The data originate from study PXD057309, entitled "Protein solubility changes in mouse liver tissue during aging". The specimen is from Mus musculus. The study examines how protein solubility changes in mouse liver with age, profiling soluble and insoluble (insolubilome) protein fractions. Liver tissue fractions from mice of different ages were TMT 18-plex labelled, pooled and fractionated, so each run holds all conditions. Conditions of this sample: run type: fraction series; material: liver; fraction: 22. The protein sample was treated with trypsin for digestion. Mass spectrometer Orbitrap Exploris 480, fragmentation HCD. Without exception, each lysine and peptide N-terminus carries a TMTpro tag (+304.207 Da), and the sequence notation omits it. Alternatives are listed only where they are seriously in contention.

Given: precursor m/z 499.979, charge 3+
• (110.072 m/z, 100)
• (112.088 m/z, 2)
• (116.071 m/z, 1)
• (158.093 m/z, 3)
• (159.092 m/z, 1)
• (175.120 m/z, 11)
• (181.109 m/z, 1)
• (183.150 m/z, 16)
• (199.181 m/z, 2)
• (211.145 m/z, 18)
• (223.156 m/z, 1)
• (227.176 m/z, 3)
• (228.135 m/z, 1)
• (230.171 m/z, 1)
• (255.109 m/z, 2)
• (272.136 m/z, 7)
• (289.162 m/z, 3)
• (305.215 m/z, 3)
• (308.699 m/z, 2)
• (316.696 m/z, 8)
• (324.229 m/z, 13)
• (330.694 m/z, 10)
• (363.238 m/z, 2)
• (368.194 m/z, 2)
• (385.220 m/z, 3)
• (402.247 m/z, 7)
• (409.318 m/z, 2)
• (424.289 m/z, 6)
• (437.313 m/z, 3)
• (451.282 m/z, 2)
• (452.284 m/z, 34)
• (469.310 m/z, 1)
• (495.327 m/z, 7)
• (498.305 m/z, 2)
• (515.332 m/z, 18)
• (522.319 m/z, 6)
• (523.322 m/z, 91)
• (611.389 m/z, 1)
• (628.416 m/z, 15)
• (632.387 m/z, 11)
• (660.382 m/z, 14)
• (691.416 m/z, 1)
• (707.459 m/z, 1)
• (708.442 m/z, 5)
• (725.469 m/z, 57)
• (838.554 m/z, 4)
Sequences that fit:
- FAHLPLLLNR (very high)
Modifications: only the fixed ones
Bond coverage: 9 of 9
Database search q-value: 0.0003
Precursor neutral mass: 1496.915 Da
Residues whose order the peaks leave open: none
Peak assignments: 110.072 is imm(H), 523.322 is b2, 725.469 is y6, 452.284 is b1, 515.332 is y4, 211.145 is int. LP, 183.150 is int. LP-CO, 628.416 is y5, 660.382 is b3, 324.229 is int. LPL, 175.120 is y1, 632.387 is a3, 330.694 is b3++, 495.327 is a2, 272.136 is y2-NH3, 402.247 is y3, 424.289 is a1, 708.442 is y6-NH3, 838.554 is y7, 385.220 is y3-NH3, 227.176 is int. LL, 305.215 is tag ion, 289.162 is y2, 158.093 is y1-NH3, 437.313 is int. LPLL, 199.181 is int. LL-CO, 498.305 is y4-NH3, 363.238 is y6++, 112.088 is imm(R-NH3), 228.135 is int. LN, 611.389 is y5-NH3